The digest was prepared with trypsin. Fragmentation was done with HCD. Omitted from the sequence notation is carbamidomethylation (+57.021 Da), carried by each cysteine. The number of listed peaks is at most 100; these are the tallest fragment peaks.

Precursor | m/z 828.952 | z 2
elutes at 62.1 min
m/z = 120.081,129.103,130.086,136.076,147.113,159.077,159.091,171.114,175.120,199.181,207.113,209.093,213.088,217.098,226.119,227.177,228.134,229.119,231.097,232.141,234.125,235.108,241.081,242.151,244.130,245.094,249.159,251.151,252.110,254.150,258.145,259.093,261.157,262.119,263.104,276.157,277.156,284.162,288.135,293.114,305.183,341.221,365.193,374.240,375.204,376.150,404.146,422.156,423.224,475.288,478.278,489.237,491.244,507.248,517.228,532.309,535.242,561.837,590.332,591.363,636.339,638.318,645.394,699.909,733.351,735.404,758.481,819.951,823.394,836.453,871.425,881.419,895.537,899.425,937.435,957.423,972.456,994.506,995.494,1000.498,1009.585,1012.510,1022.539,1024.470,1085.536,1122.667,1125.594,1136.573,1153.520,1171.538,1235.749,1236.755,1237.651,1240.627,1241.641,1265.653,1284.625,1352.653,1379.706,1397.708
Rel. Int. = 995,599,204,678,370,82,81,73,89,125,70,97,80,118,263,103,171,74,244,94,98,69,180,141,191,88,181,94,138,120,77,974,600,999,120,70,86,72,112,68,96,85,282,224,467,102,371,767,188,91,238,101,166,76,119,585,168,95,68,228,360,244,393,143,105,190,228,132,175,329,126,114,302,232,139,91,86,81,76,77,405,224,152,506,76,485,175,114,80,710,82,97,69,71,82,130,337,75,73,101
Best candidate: EEYILNHLIGTLNK
ID confidence: 99%
Modifications: none | Chemical formula: C75H121N19O23 | Theoretical neutral mass: 1655.8883 Da | Matched intensity: 54% | Backbone bonds with an ion: 12 of 13 | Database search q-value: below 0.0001 | Residues whose order the peaks leave open: none
Peak assignments:
- y1-18, 129.103
- y1-17, 130.086
- Y immonium, 136.076
- y1, 147.113
- int(GT), 159.077
- int(IG), 171.114
- int(IL-28), 199.181
- int(IL), 227.177
- int(LN), 228.134
- a2, 231.097
- b2-18, 241.081
- y2-17, 244.130
- int(YI-28), 249.159
- int(HL), 251.151
- int(NH), 252.110
- b2, 259.093
- y2, 261.157
- int(YI), 277.156
- int(EY), 293.114
- int(ILN), 341.221
- int(LNH), 365.193
- y3, 374.240
- b3-18, 404.146
- b3, 422.156
- y4, 475.288
- int(ILNH), 478.278
- a4, 507.248
- b4-18, 517.228
- y5, 532.309
- b4, 535.242
- y10^2, 561.837
- y6, 645.394
- y12^2, 699.909
- y7, 758.481
- prec-18^2, 819.951
- b7-18, 881.419
- y8, 895.537
- b7, 899.425
- b8-18, 994.506
- b8-17, 995.494
- y9, 1009.585
- b8, 1012.510
- y10, 1122.667
- b9, 1125.594
- y11, 1235.749
- y11 isotope, 1236.755
- b11-18, 1265.653
Likely co-fragmented peptide: FNLLFSNGQFGESAK, charge 2, m/z 829.92; its peaks: b2 262.119, y3 305.183, b3 375.204, y5 491.244, y6 638.318, y8 823.394, y9 937.435, y10 1024.470, y11 1171.538, y12 1284.625, y13 1397.708